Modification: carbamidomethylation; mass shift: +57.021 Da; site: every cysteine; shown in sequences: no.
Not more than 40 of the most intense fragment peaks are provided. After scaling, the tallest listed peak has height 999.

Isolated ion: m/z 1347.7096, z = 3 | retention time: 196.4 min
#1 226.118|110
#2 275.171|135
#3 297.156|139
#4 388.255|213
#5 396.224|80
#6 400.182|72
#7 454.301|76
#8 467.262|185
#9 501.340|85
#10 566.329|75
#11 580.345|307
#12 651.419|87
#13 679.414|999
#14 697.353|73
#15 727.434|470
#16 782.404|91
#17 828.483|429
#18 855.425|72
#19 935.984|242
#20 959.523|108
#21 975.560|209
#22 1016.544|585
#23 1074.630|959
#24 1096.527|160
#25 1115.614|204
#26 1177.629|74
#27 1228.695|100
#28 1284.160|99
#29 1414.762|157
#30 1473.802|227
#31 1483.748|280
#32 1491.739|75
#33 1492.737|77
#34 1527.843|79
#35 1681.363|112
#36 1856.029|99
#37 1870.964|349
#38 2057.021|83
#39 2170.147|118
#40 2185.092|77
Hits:
1. PQAGLIVPQAVPSSQPSVVGAGEPMDLGELVGMTPEIIQK as its M+1 isotope, highly likely, 90%
PTMs: none | Matched intensity: 91% | Bonds covered: 22 of 39 | Source protein: Pre-mRNA-processing factor 19 (PRPF19, Q9UMS4) | Position in protein: 136-175 | Protein's organism: Homo sapiens | Observed mass: 4040.107 Da (M+1 peak) | Residues the ladder does not order: P1-Q2, G4-L5, P8-A10, P12-Q15, P16-V19, G20-A21, G22-E23, P24-D26, G28-E29, P35-E36, Q39-K40
Peak labels: 275.171 = y2 | 388.255 = y3 | 501.340 = y4 | 727.434 = y6 | 828.483 = y7 | 959.523 = y8 | 1016.544 = y9 | 1115.614 = y10 | 1228.695 = y11 | 1414.762 = y13 | 1527.843 = y14 | 1870.964 = y17 | 935.984 = y17^2 | 2057.021 = y19 | 2185.092 = y21 | 1284.160 = y25^2 | 1483.748 = y29^2 | 1681.363 = y33^2 | 226.118 = b2 | 297.156 = b3 | 467.262 = b5 | 580.345 = b6 | 679.414 = b7 | 975.560 = b10 | 1074.630 = b11 | 1473.802 = b15 | 1856.029 = b19 | 2170.147 = b23 | 651.419 = a7 | 396.224 = int. VPQA | 400.182 = int. PSSQ

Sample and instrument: The sample was prepared from Homo sapiens. Experimental condition: material: cells; strain: 143B.TK- and its rho0 derivative (mixed); method: SILAC labelling, Q Exactive; silac mix: rho0 cells versus parental 143B.TK- cells. Digestion was done with trypsin. MS/MS fragmentation: HCD.